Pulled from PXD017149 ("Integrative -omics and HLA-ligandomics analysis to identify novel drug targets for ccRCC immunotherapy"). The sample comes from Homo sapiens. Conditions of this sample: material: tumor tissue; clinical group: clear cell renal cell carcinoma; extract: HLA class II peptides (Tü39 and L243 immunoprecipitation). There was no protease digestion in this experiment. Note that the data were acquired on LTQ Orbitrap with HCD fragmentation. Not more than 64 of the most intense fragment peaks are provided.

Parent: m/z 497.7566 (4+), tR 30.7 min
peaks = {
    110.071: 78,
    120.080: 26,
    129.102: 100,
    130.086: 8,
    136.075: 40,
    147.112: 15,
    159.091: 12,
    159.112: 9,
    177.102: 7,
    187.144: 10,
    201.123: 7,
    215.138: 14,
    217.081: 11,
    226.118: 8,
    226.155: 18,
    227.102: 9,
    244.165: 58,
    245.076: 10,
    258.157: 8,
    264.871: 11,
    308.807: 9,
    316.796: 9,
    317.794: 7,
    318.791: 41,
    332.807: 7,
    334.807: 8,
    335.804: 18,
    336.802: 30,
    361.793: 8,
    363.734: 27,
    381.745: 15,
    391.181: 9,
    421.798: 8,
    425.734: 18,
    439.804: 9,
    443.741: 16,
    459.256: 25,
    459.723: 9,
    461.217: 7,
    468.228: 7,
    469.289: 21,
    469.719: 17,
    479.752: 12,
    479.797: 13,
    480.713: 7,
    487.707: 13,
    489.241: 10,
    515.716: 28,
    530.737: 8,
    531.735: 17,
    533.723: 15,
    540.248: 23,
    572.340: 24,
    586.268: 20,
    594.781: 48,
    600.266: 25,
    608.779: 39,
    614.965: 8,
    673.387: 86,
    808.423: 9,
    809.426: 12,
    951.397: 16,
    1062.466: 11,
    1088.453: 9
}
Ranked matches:
1. KDEYACRVNHVTLSQPK, 99%
Monoisotopic mass: 1986.9945 Da
Error: +1.4 ppm
Explained intensity: 48%
Bond coverage: 8 of 16
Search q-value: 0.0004
Protein's organism: Homo sapiens
Observed mass: 1986.997 Da
Peak annotations:
m/z 110.071: imm. H
m/z 129.102: y1-H2O
m/z 130.086: y1-NH3
m/z 136.075: imm. Y
m/z 147.112: y1
m/z 226.118: b2-H2O
m/z 226.155: y2-H2O
m/z 227.102: b2-NH3
m/z 244.165: y2
m/z 459.256: y4
m/z 531.735: b9-NH3++
m/z 540.248: b9++
m/z 572.340: y5
m/z 600.266: b10-NH3++
m/z 608.779: b10++
m/z 673.387: y6
m/z 808.423: y14++
m/z 1062.466: b9-NH3